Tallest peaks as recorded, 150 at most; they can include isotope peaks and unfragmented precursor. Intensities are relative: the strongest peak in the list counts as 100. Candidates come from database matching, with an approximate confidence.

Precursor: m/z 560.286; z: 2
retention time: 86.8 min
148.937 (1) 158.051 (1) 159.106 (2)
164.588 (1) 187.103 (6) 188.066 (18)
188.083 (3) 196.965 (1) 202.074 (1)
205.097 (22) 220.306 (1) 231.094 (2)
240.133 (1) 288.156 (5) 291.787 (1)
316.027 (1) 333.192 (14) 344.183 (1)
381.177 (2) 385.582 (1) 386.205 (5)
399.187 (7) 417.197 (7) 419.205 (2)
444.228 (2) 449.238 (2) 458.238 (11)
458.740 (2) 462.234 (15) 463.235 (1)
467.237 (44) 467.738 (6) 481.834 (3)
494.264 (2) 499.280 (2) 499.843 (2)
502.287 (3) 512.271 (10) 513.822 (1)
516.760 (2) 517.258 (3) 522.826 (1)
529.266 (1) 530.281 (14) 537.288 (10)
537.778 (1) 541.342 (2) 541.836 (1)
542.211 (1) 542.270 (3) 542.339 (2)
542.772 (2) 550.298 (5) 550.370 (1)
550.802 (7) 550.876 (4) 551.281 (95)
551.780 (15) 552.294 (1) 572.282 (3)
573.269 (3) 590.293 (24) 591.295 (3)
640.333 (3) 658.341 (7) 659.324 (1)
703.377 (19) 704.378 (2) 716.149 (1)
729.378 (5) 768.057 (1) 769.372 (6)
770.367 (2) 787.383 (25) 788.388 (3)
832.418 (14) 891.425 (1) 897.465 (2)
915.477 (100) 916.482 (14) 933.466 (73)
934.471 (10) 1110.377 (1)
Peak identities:
205.097: y1
333.192: y2
462.234: y3
590.293: y4
703.377: y5
832.418: y6
933.466: y7
467.237: y7++
288.156: b3
417.197: b4
530.281: b5
658.341: b6
787.383: b7
915.477: b8
458.238: b8++
444.228: y3-H2O
572.282: y4-H2O
573.269: y4-NH3
399.187: b4-H2O
512.271: b5-H2O
640.333: b6-H2O
769.372: b7-H2O
897.465: b8-H2O
449.238: b8-H2O++
502.287: a5
551.281: parent-H2O++
344.183: int TEI
386.205: int QEK
458.740: b8++ isotope
463.235: y3 isotope
467.738: y7++ isotope
551.780: parent-H2O++ isotope
591.295: y4 isotope
704.378: y5 isotope
788.388: b7 isotope
916.482: b8 isotope
934.471: y7 isotope
Peptide call: SVTEIQEKW
Posterior probability: 99%
Monoisotopic mass: 1118.5608 Da | Intensity explained: 84% | Bonds covered: 7 of 8 | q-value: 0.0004 | Organism: Homo sapiens

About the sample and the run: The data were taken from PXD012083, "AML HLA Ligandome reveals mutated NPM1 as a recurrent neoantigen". Source species: Homo sapiens. The sample: material: peripheral blood mononuclear cells; clinical group: acute myeloid leukemia; extract: HLA-bound peptides (immunoprecipitation). No protease was used to prepare these peptides. Fragmentation method: CID.